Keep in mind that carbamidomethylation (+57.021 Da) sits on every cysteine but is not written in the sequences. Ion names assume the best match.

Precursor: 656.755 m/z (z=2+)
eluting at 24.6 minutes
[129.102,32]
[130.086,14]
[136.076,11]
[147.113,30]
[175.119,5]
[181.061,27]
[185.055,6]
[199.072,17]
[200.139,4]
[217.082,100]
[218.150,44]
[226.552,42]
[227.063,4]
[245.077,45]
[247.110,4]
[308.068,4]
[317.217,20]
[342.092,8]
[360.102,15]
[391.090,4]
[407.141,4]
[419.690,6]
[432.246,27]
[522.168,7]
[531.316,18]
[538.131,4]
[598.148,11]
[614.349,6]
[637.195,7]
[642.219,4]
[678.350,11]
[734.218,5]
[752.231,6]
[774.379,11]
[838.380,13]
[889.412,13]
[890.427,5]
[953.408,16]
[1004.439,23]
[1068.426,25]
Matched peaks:
mz,ion
147.113,y1
218.150,y2
317.217,y3
432.246,y4
531.316,y5
678.350,y6
838.380,y7
419.690,y7²⁺
953.408,y8
1068.426,y9
245.077,b2
360.102,b3
129.102,y1-H2O
130.086,y1-NH3
200.139,y2-H2O
614.349,y6-CH4SO
774.379,y7-CH4SO
889.412,y8-CH4SO
1004.439,y9-CH4SO
227.063,b2-H2O
342.092,b3-H2O
217.082,a2
247.110,internal M(ox)V
391.090,internal DDC
407.141,internal CM(ox)V
522.168,internal DCM(ox)V
538.131,internal DDCM(ox)
Top hit: DEDDCM(ox)VDVAK (almost certain)
Modified residues: oxidation on M6
Explained intensity: 77%
Protein: NADH:ubiquinone oxidoreductase, NADH-binding (51 kD) subunit (Ferpe_1118, H9UCH6)
Position in protein: 436-446
Peptide ends: one end was not made by the enzyme
Residues whose order the peaks leave open: D1-E2

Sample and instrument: Species of origin: Fervidobacterium pennivorans DSM 9078. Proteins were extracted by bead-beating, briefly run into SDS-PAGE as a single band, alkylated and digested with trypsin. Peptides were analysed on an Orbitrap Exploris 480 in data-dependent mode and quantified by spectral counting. The sample: strain: DSM 9078; genome: CP003260. The proteins had been digested by trypsin. The measurements were made on Orbitrap Exploris 480.